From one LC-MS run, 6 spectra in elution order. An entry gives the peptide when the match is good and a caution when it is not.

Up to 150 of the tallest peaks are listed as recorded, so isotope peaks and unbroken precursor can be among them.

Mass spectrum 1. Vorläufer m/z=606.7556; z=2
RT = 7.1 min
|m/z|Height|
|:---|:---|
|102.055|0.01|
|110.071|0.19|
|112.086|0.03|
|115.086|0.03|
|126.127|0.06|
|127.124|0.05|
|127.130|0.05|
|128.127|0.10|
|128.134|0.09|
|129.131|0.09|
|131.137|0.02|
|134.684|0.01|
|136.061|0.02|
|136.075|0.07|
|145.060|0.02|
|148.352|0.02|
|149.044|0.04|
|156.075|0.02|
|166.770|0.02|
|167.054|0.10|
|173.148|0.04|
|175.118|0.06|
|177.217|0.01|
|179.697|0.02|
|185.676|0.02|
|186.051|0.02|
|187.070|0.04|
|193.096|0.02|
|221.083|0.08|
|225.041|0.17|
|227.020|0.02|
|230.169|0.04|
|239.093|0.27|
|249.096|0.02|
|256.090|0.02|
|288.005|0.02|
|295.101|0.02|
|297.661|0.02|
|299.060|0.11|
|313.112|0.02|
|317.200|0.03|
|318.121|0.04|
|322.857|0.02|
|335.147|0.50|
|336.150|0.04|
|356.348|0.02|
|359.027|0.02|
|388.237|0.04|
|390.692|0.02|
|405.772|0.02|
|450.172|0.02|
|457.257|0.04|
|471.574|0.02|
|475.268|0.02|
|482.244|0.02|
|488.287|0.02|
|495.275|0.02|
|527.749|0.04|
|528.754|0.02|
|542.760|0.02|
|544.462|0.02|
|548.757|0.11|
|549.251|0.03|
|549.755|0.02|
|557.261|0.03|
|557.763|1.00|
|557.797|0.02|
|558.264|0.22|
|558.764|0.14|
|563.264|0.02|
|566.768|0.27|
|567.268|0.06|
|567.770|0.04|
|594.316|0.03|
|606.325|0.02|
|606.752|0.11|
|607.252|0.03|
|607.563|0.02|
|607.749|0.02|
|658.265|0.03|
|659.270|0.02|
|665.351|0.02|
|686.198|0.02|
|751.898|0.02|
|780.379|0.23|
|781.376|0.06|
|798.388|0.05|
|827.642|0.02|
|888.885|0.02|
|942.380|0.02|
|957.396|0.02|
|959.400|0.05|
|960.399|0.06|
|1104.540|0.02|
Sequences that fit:
#1 [+229.1629]-SAS[+79.9663]HADC[+57.0215]R [99%]
Error: +0.8 ppm
From protein: Adiponectin receptor 1a (adipor1a, F1QJJ9)
Location: 7-14
Taxon: Danio rerio
Neutral mass: 1211.497 Da
Explained peaks:
110.071	imm. H
112.086	imm. R-NH3
126.127	reporter
127.124	reporter
127.130	reporter
128.127	reporter
128.134	reporter
129.131	reporter
131.137	reporter
175.118	y1
187.070	int(AD)
230.169	intact tag
297.661	b4-H3PO4^2
317.200	b1
318.121	y2-NH3
335.147	y2
336.150	y2 M+1
388.237	b2
390.692	b6-H3PO4^2
450.172	y3
457.257	b3-H3PO4
557.763	precursor-H3PO4^2
558.264	precursor-H3PO4^2 M+1
558.764	precursor-H3PO4^2 M+2
594.316	b4-H3PO4
606.752	precursor^2
607.252	precursor^2 M+1
607.749	precursor^2 M+2
658.265	y5
659.270	y5 M+1
665.351	b5-H3PO4
780.379	b6-H3PO4
781.376	b6-H3PO4 M+1

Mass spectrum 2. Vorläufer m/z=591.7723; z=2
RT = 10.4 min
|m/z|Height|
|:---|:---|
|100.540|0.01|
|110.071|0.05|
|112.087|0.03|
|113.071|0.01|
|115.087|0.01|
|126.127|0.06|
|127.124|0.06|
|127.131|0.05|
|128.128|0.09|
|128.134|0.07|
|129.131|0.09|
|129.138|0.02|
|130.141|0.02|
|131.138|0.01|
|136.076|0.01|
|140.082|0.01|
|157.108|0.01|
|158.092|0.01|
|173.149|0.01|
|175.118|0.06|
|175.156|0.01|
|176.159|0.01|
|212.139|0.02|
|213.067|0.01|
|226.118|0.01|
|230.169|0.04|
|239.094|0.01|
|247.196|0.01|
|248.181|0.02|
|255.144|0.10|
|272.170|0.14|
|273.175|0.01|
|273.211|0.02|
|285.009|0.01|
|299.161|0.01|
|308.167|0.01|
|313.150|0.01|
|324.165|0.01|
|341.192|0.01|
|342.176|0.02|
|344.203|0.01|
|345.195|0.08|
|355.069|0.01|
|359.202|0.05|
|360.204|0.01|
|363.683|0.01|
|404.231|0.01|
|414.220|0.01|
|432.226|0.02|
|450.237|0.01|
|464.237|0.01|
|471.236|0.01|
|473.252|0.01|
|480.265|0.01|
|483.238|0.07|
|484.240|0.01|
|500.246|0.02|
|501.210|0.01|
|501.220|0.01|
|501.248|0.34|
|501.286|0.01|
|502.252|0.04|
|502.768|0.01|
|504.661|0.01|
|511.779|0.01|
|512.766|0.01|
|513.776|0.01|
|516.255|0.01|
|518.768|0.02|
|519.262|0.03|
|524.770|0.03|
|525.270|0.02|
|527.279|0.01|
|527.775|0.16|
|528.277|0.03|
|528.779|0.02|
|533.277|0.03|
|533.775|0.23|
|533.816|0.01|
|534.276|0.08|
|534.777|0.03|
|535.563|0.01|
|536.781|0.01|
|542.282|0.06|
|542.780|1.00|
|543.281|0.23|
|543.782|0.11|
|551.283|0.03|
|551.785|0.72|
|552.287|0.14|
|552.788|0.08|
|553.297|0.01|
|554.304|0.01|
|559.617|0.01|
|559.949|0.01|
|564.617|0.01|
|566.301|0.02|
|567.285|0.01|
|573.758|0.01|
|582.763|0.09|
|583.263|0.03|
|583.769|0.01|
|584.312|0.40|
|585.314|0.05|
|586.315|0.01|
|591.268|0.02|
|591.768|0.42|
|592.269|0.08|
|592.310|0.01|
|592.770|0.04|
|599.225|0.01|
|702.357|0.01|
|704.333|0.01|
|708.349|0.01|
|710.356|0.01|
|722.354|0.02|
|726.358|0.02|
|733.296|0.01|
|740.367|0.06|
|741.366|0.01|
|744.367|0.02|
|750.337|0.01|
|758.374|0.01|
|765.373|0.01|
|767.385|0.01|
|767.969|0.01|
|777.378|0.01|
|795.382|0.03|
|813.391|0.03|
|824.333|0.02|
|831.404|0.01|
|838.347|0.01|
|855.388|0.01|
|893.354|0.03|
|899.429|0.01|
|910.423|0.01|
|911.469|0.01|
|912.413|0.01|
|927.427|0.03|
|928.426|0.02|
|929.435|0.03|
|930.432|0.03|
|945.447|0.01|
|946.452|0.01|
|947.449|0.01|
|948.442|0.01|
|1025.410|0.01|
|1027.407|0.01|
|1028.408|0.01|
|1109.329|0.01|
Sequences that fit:
#1 [+229.1629]-DSS[+79.9663]PQSPR [99%]
Error: +1.7 ppm
From protein: non-specific serine/threonine protein kinase (pak4, F1QZR2)
Location: 226-233
Taxon: Danio rerio
Neutral mass: 1181.530 Da
Explained peaks:
112.087	imm. R-NH3
126.127	reporter
127.124	reporter
127.131	reporter
128.128	reporter
128.134	reporter
129.131	reporter
129.138	reporter
130.141	reporter
131.138	reporter
157.108	y1-H2O
158.092	y1-NH3
175.118	y1
226.118	int(PQ)
230.169	intact tag
255.144	y2-NH3
272.170	y2
273.175	y2 M+1
313.150	int(PQS)
341.192	y3-H2O
342.176	y3-NH3
345.195	b1
359.202	y3
360.204	y3 M+1
404.231	a2
414.220	b2-H2O
432.226	b2
501.248	b3-H3PO4
502.252	b3-H3PO4 M+1
542.780	precursor-H3PO4^2
543.281	precursor-H3PO4^2 M+1
543.782	precursor-H3PO4^2 M+2
566.301	y5-H2O
567.285	y5-NH3
582.763	precursor-H2O^2
583.263	precursor-H2O^2 M+1
583.769	precursor-H2O^2 M+2
584.312	y5
585.314	y5 M+1
586.315	y5 M+2
591.768	precursor^2
592.269	precursor^2 M+1
592.770	precursor^2 M+2
599.225	b3
726.358	b5-H3PO4
733.296	y6-H2O
740.367	y7-H3PO4
741.366	y7-H3PO4 M+1
813.391	b6-H3PO4
824.333	b5
838.347	y7
893.354	b6-H2O

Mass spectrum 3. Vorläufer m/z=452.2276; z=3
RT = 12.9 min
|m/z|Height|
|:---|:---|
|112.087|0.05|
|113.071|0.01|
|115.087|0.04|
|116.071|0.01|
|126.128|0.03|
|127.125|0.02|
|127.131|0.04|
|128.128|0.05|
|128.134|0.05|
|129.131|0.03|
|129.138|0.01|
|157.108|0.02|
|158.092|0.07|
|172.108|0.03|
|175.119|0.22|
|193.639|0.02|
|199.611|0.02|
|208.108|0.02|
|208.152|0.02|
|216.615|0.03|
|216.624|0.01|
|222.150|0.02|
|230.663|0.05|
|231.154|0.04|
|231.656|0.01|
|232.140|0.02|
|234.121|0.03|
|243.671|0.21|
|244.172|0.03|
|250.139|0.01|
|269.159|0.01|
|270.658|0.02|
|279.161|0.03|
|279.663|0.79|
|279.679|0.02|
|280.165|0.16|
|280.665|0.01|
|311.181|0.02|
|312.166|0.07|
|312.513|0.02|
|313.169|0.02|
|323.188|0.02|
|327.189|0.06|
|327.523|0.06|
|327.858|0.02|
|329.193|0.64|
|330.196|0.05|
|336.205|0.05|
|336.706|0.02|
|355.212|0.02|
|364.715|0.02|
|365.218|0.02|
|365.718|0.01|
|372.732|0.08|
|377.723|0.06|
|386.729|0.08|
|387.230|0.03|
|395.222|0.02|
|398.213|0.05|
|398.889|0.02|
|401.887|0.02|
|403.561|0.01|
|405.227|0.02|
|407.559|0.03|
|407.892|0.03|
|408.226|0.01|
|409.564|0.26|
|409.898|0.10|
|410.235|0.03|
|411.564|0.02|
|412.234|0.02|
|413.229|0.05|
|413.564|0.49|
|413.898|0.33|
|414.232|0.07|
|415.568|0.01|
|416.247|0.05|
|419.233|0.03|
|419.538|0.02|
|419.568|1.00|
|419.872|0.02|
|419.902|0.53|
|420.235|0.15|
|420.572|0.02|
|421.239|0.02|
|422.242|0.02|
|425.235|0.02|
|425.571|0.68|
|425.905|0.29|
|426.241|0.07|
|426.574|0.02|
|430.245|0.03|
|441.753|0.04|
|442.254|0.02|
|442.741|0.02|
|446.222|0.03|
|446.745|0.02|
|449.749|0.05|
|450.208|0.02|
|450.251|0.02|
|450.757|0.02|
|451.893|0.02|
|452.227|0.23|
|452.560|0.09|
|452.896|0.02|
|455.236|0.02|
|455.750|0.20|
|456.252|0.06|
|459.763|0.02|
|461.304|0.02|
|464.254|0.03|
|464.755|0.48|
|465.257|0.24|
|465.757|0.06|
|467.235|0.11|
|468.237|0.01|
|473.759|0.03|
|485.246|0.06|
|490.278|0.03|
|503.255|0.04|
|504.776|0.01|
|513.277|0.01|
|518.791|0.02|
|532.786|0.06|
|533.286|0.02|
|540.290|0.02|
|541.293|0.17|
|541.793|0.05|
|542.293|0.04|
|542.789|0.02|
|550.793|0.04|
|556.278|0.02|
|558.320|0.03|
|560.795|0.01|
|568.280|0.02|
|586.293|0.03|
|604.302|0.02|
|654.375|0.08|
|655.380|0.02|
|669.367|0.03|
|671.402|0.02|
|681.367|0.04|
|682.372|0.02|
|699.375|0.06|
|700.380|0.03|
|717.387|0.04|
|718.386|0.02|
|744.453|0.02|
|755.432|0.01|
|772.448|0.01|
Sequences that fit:
#1 [+229.1629]-RGDLTSS[+79.9663]PGR [99%]
Error: +0.4 ppm
From protein: DNA replication licensing factor MCM2 (mcm2, A0A0R4IF65)
Location: 20-29
Taxon: Danio rerio
Neutral mass: 1353.661 Da
Explained peaks:
112.087	imm. R-NH3
126.128	reporter
127.125	reporter
127.131	reporter
128.128	reporter
128.134	reporter
129.131	reporter
129.138	reporter
157.108	y1-H2O
158.092	y1-NH3
175.119	y1
193.639	b1^2
199.611	y4-H3PO4^2
222.150	b2^2
232.140	y2
270.658	b3-H2O^2
279.663	b3^2
280.165	b3^2 M+1
280.665	b3^2 M+2
311.181	y3-H2O
312.166	y3-NH3
313.169	y3-NH3 M+1
329.193	y3
330.196	y3 M+1
336.205	b4^2
336.706	b4^2 M+1
377.723	b5-H2O^2
386.729	b5^2
387.230	b5^2 M+1
398.213	y4-H3PO4
419.568	precursor-H3PO4^3
419.902	precursor-H3PO4^3 M+1
420.235	precursor-H3PO4^3 M+2
420.572	precursor-H3PO4^3 M+3
430.245	b6^2
446.222	precursor-H2O^3
452.227	precursor^3
452.560	precursor^3 M+1
452.896	precursor^3 M+2
464.755	b7-H3PO4^2
465.257	b7-H3PO4^2 M+1
465.757	b7-H3PO4^2 M+2
485.246	y5-H3PO4
513.277	b8-H3PO4^2
541.293	b3-NH3
542.293	b3-NH3 M+1
558.320	b3
586.293	y6-H3PO4
654.375	b4-NH3
655.380	b4-NH3 M+1
671.402	b4
699.375	y7-H3PO4
700.380	y7-H3PO4 M+1
744.453	a5
772.448	b5

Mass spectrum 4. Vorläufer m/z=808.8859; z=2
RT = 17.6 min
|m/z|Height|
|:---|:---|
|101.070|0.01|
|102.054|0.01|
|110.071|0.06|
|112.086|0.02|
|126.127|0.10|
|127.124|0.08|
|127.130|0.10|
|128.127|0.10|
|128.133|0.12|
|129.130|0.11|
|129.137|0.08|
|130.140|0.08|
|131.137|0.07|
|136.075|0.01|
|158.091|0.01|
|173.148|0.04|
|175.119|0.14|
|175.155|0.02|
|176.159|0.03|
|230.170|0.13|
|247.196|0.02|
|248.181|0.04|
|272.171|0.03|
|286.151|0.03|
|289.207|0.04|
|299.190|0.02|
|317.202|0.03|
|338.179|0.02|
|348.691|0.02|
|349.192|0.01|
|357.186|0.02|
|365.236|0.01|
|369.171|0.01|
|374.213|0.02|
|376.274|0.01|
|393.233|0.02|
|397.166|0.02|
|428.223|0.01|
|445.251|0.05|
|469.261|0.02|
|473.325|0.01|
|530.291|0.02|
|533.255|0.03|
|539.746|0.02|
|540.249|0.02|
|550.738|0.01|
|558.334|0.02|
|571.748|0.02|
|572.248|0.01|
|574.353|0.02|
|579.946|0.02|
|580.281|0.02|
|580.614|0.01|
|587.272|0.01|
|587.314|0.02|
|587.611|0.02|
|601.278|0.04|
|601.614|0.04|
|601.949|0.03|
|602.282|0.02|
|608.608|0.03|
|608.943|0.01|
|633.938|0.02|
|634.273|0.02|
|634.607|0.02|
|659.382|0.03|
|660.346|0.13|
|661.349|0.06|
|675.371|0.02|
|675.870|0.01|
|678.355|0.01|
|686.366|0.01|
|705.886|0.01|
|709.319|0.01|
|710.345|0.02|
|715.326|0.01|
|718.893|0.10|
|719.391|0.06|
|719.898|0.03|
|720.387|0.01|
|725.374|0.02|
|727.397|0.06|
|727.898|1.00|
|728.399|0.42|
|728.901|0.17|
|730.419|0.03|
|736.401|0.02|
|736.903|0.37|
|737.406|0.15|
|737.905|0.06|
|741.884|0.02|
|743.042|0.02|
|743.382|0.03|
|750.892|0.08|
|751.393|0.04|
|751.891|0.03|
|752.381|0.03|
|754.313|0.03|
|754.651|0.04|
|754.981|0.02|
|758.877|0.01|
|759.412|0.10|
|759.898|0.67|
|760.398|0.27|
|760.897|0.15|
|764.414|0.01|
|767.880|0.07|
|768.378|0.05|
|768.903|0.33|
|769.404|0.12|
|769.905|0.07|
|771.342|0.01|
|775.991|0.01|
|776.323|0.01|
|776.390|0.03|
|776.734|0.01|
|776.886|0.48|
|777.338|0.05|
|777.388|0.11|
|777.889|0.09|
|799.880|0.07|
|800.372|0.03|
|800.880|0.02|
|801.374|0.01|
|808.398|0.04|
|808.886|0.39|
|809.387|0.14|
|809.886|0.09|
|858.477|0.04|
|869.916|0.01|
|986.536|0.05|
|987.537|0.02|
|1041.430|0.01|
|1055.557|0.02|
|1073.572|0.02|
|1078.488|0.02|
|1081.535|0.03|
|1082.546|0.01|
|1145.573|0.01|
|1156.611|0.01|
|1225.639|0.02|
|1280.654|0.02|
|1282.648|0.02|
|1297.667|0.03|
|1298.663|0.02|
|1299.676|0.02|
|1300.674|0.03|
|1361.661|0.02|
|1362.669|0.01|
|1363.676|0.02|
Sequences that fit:
#1 [+229.1629]-S[+79.9663]M[+15.9949]SQQATIAAQR [80%]
#2 [+229.1629]-SM[+15.9949]S[+79.9663]QQATIAAQR [15%]
From protein: Vacuolar protein sorting-associated protein 26B (vps26b, Q7ZV03)
Location: 302-313
Taxon: Danio rerio
Neutral mass: 1615.757 Da
Explained peaks, taking the likeliest candidate:
101.070	imm. Q
112.086	imm. R-NH3
126.127	reporter
127.124	reporter
127.130	reporter
128.127	reporter
128.133	reporter
129.130	reporter
129.137	reporter
130.140	reporter
131.137	reporter
158.091	y1-NH3
175.119	y1
230.170	intact tag
286.151	y2-NH3
357.186	y3-NH3
369.171	a1
374.213	y3
397.166	b1
428.223	y4-NH3
445.251	y4
533.255	b3-H3PO4
558.334	y5
659.382	y6
730.419	y7
759.898	precursor-H3PO4^2
760.398	precursor-H3PO4^2 M+1
760.897	precursor-H3PO4^2 M+2
776.886	precursor-CH4SO^2
777.388	precursor-CH4SO^2 M+1
777.889	precursor-CH4SO^2 M+2
799.880	precursor-H2O^2
808.886	precursor^2
809.387	precursor^2 M+1
809.886	precursor^2 M+2
858.477	y8
986.536	y9
987.537	y9 M+1
1041.430	b7-H2O
1055.557	y10-H2O
1073.572	y10
1145.573	b9-H3PO4
1156.611	y11-CH4SO

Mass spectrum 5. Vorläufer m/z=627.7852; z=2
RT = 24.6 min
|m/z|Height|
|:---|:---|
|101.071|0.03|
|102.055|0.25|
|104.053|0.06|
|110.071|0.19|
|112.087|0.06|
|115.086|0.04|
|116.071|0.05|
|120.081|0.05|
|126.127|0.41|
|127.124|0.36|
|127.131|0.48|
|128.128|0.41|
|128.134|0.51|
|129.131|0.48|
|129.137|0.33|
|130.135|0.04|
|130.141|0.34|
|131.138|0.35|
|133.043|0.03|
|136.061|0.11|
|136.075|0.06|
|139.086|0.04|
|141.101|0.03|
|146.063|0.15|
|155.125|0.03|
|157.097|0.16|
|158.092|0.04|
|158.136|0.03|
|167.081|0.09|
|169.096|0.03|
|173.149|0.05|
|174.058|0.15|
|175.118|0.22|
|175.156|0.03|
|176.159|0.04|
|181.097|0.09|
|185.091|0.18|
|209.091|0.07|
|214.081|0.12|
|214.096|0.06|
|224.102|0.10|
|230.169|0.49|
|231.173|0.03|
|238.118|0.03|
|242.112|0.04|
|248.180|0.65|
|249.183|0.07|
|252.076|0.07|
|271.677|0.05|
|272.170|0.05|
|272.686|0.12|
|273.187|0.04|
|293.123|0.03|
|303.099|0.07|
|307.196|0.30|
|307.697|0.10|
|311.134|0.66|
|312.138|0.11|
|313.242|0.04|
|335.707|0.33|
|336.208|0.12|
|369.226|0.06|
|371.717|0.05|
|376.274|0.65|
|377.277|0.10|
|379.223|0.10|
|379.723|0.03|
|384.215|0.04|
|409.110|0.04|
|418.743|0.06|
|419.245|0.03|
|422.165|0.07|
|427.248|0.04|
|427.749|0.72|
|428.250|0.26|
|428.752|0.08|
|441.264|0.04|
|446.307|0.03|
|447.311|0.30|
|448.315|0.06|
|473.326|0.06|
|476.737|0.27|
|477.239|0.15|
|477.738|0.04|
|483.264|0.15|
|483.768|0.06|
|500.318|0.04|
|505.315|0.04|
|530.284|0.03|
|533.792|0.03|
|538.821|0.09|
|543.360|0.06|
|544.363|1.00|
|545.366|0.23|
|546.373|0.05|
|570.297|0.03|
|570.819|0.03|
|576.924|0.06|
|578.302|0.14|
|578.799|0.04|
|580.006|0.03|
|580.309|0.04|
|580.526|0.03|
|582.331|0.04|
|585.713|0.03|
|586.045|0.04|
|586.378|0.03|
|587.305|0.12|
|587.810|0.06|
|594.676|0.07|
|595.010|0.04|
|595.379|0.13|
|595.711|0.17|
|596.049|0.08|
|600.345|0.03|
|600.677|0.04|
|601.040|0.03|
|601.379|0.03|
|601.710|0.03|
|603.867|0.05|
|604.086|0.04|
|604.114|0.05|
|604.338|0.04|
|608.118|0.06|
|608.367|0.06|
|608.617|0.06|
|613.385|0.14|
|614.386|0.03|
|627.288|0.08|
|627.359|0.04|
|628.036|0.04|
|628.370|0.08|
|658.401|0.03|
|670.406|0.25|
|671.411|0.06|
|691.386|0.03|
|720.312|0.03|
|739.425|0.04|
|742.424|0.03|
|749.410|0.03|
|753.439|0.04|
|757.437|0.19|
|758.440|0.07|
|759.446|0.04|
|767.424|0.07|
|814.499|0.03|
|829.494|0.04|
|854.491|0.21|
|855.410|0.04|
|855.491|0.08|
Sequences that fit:
#1 [+42.0106]-MEPSGS[+79.9663]PAK[+229.1629] [99%]
Error: -0.6 ppm
From protein: Importin subunit alpha (kpna6, E7F7U9)
Location: 1-9
Taxon: Danio rerio
Neutral mass: 1253.556 Da
Explained peaks:
102.055	imm. E
104.053	imm. M
126.127	reporter
127.124	reporter
127.131	reporter
128.128	reporter
128.134	reporter
129.131	reporter
129.137	reporter
130.135	reporter
130.141	reporter
131.138	reporter
141.101	int(PA-CO)
146.063	a1
157.097	int(PS-CO)
167.081	int(PS-H2O)
169.096	int(PA)
174.058	b1
185.091	int(PS)
224.102	int(PSG-H2O)
230.169	intact tag
231.173	intact tag M+1
242.112	int(PSG)
303.099	b2
307.196	y4-H3PO4^2
307.697	y4-H3PO4^2 M+1
335.707	y5-H3PO4^2
336.208	y5-H3PO4^2 M+1
376.274	y1
377.277	y1 M+1
379.223	y6-H3PO4^2
379.723	y6-H3PO4^2 M+1
409.110	int(PSGS[+79.9663])
427.749	y7-H3PO4^2
428.250	y7-H3PO4^2 M+1
428.752	y7-H3PO4^2 M+2
447.311	y2
448.315	y2 M+1
476.737	y7^2
477.239	y7^2 M+1
477.738	y7^2 M+2
544.363	y3
545.366	y3 M+1
546.373	y3 M+2
613.385	y4-H3PO4
614.386	y4-H3PO4 M+1
670.406	y5-H3PO4
671.411	y5-H3PO4 M+1
757.437	y6-H3PO4
758.440	y6-H3PO4 M+1
759.446	y6-H3PO4 M+2
854.491	y7-H3PO4
855.410	y6
855.491	y7-H3PO4 M+1

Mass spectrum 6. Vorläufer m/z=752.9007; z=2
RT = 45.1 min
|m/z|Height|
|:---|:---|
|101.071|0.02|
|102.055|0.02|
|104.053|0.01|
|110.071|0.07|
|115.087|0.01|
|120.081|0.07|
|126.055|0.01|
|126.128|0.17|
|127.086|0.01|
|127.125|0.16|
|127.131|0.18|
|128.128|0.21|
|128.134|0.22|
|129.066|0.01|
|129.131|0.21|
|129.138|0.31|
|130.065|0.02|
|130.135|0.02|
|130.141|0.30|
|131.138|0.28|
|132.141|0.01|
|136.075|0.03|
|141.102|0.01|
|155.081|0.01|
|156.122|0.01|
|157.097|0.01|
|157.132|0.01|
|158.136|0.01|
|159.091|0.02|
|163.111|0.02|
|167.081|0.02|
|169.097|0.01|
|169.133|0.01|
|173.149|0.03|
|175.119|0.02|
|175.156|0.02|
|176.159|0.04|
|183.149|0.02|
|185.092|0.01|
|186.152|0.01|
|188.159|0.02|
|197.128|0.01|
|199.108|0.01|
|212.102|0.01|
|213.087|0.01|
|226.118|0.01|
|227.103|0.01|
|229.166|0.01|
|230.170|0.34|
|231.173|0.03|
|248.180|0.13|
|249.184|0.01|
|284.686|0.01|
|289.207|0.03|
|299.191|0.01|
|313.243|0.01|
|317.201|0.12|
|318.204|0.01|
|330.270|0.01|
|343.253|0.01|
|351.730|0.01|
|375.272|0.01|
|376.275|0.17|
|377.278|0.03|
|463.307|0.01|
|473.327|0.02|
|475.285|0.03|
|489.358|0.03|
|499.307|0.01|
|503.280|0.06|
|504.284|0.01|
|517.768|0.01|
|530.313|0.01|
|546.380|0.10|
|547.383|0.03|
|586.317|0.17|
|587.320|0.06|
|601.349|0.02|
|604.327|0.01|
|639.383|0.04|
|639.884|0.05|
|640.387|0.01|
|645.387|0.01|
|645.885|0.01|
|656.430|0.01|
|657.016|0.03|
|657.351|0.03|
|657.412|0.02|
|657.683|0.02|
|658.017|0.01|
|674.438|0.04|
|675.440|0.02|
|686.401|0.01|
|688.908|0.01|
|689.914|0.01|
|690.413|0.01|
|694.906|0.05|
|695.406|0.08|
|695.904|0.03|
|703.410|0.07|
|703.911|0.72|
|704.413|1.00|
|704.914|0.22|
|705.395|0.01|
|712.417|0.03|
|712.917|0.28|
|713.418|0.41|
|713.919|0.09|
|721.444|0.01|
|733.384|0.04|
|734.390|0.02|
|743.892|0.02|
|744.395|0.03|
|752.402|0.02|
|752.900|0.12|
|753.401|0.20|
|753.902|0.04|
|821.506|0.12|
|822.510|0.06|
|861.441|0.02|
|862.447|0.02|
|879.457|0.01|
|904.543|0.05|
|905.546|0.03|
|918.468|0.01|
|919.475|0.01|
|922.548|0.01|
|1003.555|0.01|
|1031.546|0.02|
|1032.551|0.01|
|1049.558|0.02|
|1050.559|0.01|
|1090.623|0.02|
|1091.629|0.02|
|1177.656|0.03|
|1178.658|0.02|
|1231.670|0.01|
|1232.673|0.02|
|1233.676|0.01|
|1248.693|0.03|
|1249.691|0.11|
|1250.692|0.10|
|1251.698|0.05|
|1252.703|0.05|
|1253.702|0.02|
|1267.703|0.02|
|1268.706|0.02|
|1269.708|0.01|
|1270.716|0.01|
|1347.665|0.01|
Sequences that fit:
#1 [+229.1629]-SWT[+79.9663]FQGLK[+229.1629] [99%]
Error: -1.6 ppm
From protein: Enolase-phosphatase E1 (si:ch211-137a8.4, X1WH50)
Location: 305-312
Taxon: Danio rerio
Neutral mass: 1503.787 Da
Explained peaks:
101.071	imm. Q
120.081	imm. F
126.128	reporter
127.125	reporter
127.131	reporter
128.128	reporter
128.134	reporter
129.131	reporter
129.138	reporter
130.135	reporter
130.141	reporter
131.138	reporter
132.141	reporter M+1
159.091	imm. W
230.170	intact tag
231.173	intact tag M+1
289.207	a1
317.201	b1
318.204	b1 M+1
376.275	y1
377.278	y1 M+1
475.285	a2
489.358	y2
503.280	b2
504.284	b2 M+1
546.380	y3
547.383	y3 M+1
586.317	b3-H3PO4
587.320	b3-H3PO4 M+1
656.430	y4-H2O
657.412	y4-NH3
674.438	y4
675.440	y4 M+1
703.911	precursor-H3PO4^2
704.413	precursor-H3PO4^2 M+1
704.914	precursor-H3PO4^2 M+2
733.384	b4-H3PO4
734.390	b4-H3PO4 M+1
743.892	precursor-H2O^2
752.900	precursor^2
753.401	precursor^2 M+1
753.902	precursor^2 M+2
821.506	y5
822.510	y5 M+1
861.441	b5-H3PO4
862.447	b5-H3PO4 M+1
904.543	y6-H3PO4
905.546	y6-H3PO4 M+1
918.468	b6-H3PO4
919.475	b6-H3PO4 M+1
1031.546	b7-H3PO4
1032.551	b7-H3PO4 M+1
1090.623	y7-H3PO4
1091.629	y7-H3PO4 M+1

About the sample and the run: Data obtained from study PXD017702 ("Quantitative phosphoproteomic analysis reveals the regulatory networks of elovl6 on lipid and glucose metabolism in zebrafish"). Sample organism: Danio rerio. The study asks how loss of the fatty acid elongase elovl6 rewires lipid and glucose metabolism in zebrafish liver. Livers of wild-type and elovl6 knockout fish (three fish pooled per sample, three samples per genotype) were analysed by transcriptomics, TMT proteomics and TMT phosphoproteomics. These runs are high-pH fractions of one TMT-labelled, phosphopeptide-enriched pool holding both genotypes. Sample conditions: material: liver; extract: IMAC phosphopeptide enrichment; tmt mix: wild type and elovl6 knockout livers. Digest: trypsin. Which instrument and fragmentation? Q Exactive Plus and HCD.